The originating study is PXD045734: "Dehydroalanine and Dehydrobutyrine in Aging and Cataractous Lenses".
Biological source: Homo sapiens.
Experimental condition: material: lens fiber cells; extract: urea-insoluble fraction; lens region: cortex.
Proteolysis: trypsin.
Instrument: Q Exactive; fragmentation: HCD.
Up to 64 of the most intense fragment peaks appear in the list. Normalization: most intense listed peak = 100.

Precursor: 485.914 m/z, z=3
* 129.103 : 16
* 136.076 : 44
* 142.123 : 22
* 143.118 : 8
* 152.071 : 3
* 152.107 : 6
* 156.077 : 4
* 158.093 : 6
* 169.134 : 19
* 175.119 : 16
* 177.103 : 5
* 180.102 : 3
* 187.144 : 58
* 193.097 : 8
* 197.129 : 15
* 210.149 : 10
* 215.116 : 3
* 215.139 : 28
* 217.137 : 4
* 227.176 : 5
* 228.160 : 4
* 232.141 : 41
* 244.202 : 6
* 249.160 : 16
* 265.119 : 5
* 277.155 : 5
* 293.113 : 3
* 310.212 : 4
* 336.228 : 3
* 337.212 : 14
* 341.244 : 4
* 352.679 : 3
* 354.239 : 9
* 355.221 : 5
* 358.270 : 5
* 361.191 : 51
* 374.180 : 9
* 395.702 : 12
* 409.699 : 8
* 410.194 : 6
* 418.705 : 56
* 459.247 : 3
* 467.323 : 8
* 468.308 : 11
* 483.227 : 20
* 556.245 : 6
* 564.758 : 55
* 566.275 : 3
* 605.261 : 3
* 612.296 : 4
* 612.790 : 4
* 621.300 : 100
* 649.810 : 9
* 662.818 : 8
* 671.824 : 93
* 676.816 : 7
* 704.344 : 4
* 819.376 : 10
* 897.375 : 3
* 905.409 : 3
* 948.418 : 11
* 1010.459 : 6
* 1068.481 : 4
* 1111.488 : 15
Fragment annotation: 175.119: y1, 232.141: y2, 361.191: y6++, 418.705: y7++, 483.227: y8++, 564.758: y9++, 621.300: y10++, 671.824: y11++, 215.139: b2, 158.093: y1-NH3, 215.116: y2-NH3, 704.344: y6-NH3, 352.679: y6-NH3++, 819.376: y7-NH3, 409.699: y7-H2O++, 410.194: y7-NH3++, 948.418: y8-NH3, 1111.488: y9-NH3, 556.245: y9-NH3++, 612.296: y10-H2O++, 662.818: y11-H2O++, 197.129: b2-H2O, 310.212: b3-H2O, 187.144: a2, 249.160: int(LY-CO), 265.119: int(YE-CO), 277.155: int(LY), 293.113: int(YE), 136.076: imm(Y)
Likeliest peptide: ITLYEDRGFQ[Deamidated]GR
How sure: very likely
Modifications: deamidation on Q10
Share of listed intensity explained: 74%
From protein: Gamma-crystallin D (CRYGD, P07320)
Protein positions: 4-15
Neutral mass: 1454.720 Da
Stretches of unproven order: R7-Q10